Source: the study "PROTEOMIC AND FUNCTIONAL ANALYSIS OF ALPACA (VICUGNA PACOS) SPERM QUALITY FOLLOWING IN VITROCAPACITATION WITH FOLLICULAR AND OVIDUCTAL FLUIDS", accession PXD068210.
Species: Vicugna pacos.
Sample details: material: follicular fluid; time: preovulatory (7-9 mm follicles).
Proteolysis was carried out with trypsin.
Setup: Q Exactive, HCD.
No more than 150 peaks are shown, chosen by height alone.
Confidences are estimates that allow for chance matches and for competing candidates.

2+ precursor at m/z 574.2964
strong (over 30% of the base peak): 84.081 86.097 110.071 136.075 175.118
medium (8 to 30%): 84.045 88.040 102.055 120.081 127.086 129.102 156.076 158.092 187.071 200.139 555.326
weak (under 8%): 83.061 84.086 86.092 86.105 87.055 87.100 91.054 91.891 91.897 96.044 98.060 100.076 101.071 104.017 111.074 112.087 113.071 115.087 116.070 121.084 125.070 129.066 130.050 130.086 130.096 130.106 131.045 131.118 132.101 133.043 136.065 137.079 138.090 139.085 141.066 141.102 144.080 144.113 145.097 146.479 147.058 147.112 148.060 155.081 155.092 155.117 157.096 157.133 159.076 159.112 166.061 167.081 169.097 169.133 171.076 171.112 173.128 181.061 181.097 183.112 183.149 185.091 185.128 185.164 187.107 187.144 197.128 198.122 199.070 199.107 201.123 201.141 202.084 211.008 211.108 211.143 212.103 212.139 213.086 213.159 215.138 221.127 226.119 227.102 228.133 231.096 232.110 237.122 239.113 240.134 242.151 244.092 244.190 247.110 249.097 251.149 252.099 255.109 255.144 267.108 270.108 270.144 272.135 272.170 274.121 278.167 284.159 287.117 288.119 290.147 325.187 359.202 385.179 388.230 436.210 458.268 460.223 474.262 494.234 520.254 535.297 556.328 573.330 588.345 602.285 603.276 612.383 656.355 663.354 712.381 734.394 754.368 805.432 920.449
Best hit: none found